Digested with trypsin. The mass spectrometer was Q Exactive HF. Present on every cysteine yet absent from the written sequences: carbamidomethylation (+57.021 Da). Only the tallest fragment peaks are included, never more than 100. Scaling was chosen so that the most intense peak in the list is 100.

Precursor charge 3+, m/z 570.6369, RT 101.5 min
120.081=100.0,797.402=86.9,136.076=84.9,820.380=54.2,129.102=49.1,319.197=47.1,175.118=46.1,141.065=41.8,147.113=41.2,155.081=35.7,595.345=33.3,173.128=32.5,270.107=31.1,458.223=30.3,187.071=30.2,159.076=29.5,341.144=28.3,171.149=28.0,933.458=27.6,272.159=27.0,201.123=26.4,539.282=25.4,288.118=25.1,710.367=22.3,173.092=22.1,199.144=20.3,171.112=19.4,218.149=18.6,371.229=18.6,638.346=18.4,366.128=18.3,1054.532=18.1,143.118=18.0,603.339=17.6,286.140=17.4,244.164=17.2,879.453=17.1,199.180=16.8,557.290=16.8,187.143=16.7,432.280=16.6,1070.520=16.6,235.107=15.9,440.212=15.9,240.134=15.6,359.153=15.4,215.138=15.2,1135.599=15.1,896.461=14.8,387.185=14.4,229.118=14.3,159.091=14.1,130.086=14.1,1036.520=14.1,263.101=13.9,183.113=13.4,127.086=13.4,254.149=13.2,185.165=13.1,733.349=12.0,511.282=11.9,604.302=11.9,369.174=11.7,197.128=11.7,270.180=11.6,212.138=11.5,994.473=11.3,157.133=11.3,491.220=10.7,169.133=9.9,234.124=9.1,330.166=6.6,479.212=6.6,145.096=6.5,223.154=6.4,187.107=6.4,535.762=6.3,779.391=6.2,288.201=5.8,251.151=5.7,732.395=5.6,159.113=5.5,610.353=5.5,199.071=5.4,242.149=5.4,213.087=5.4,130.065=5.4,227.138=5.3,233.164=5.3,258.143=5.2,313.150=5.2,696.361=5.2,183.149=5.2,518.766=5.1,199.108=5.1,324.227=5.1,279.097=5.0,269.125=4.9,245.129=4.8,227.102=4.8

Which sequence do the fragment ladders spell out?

Neutral precursor mass: 1708.889 Da, from m/z 570.6369 at charge 3+.

y series, read from the C-terminus, starting from water plus a proton (19.018):
y1 147.113: +128.095 = K
y2 218.149: +71.036 = A
y3 319.197: +101.048 = T
y4 432.280: +113.083 = L/I
y5 595.345: +163.065 = Y
y6 710.367: +115.022 = D
y7 797.402: +87.035 = S
y8 896.461: +99.059 = V
y10 1054.532: +158.071 = a gap that fits A + S, or G + T (order open)
From the final y ion to the full peptide (MH+): 655.36 = residues not identified by this step

The b-ion series, read from the N-terminus, with a start of 1.007 (one proton):
b(n) 187.071: +186.064 = a gap that fits W, or A + D, or E + G (order open)
b(n) 288.118: +101.047 = T
b(n) 359.153: +71.035 = A
b(n) 458.223: +99.070 = V
b(n) 557.290: +99.067 = V

Given the precursor mass, the b ion at 557.290 and the y ion at 1054.532 break bonds that are 99.08 apart: V

What the steps support is [gap 186.064]TAVVV[gap 158.071]VSDYLTAK; they leave the rest open. Read L as L or I.

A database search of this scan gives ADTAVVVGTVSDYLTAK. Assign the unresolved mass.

The gap of 186.064 is AD, calculated 186.064.
The gap of 158.071 is GT, calculated 158.069.
Total: 1708.888 Da calculated, 1708.889 Da from the precursor.

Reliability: 0.99
Peak assignments: y7 (797.40); imm Y (136.08); y1-H2O (129.10); y3 (319.20); y1 (147.11); TA-H2O internal (155.08); y5 (595.35); b3-H2O (270.11); b5 (458.22); b2 (187.07); a2 (159.08); b4-H2O (341.14); VV-CO internal (171.15); TAV internal (272.16); y2-NH3 (201.12); b6-H2O (539.28); b3 (288.12); y6 (710.37); TA internal (173.09); VV internal (199.14); AV internal (171.11); y2 (218.15); TAVV internal (371.23); b7-H2O (638.35); SDY internal (366.13); y10 (1054.53); AV-CO internal (143.12); y8-NH3 (879.45); b6 (557.29); LT-CO internal (187.14); y4 (432.28); b5-H2O (440.21); VGT-H2O internal (240.13); b4 (359.15); LT internal (215.14); y11-H2O (1135.60); y8 (896.46); DTAV internal (387.19); y1-NH3 (130.09); y10-H2O (1036.52); TAV-H2O internal (254.15); LT-H2O internal (197.13); AVV internal (270.18); SDYL internal (479.21); TA-CO internal (145.10); VS internal (187.11); y7-H2O (779.39); VS-CO internal (159.11); VGT internal (258.14); y10-H2O 2+ (518.77); DY internal (279.10)